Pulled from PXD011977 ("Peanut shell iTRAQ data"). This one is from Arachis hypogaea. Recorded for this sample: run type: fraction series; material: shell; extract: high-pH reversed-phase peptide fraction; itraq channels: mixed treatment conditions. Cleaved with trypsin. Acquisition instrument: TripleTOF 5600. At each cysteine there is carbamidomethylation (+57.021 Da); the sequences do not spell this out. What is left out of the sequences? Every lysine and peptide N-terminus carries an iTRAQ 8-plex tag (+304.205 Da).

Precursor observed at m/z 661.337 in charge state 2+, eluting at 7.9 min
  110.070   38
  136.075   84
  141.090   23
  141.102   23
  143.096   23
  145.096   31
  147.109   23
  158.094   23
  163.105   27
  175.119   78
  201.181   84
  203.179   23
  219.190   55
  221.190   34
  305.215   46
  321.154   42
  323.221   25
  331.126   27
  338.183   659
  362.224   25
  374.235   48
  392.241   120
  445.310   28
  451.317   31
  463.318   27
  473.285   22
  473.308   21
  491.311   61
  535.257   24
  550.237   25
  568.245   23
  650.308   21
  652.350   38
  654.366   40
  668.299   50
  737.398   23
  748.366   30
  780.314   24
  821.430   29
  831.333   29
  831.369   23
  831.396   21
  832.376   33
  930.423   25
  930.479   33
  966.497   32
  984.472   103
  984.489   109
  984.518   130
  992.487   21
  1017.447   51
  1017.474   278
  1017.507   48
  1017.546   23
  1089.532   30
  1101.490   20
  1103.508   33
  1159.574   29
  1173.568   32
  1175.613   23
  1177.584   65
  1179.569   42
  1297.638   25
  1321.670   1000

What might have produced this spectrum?
1) SVYTGGDYR - 99%

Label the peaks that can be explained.
ion	m/z
Y immonium	136.08
y(1)-NH3+	158.09
y(1)+	175.12
y(2)-NH3+	321.15
internal-TGGD	331.13
y(2)+	338.18
b(1)+	392.24
a(2)+	463.32
b(2)-H2O+	473.31
b(2)+	491.31
b(3)+	654.37
y(6)+	668.30
y(7)+	831.37
y(8)+	930.42
b(7)-H2O+	966.50
b(7)+	984.49
precursor+	1321.67

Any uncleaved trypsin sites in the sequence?
No missed cleavages.

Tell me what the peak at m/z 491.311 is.
The ion b(2)+ accounts for m/z 491.311: the first 2 residues (SV), charge 1+.

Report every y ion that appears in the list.
y1, y2, y6, y7 and y8.

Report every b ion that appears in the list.
b1, b2, b3 and b7.